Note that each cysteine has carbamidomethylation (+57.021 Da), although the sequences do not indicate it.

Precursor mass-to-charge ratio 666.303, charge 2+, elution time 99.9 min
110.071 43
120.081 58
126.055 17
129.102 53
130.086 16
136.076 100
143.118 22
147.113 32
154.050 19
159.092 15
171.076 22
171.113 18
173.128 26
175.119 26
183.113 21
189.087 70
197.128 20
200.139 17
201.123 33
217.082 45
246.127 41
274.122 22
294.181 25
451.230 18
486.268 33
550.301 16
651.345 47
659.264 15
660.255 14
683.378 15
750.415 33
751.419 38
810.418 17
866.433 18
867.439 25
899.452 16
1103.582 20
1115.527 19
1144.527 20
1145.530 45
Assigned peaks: y1 +K = 147.11, y2 +F = 294.18, y5 +FLE = 683.38, y7 +TD = 899.45, y9 +DT = 1115.53, b2 +SE = 217.08, y1-H2O = 129.10, y1-NH3 = 130.09, a2 = 189.09, imm. F = 120.08
Best candidate: SEDTTDFLEFK - almost certain
Mods: none | Chemical formula: C59H86N12O23 | Bonds covered: 5 of 10 | Protein: HEAT repeat-containing protein 6 (Heatr6, Q6P1G0) | Position in protein: 1056-1066 | Taxon: Mus musculus | Measured neutral mass: 1330.591 Da | Order not shown by the fragments: S1-E2, D3-T4, T5-D6, F7-E9
Apparently also in the isolation window: ERVTPPEGYDVVTVFRE (3+), giving y3 = 451.23, b4 = 486.27, y4 = 550.30, y5 = 651.35, y6 = 750.42, b8 = 866.43, b10 = 1144.53

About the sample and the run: The sample is from Mus musculus. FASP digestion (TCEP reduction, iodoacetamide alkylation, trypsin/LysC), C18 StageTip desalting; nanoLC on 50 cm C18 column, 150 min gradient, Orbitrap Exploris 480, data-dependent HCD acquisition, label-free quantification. The protease here was trypsin. Instrument: Orbitrap Exploris 480, HCD.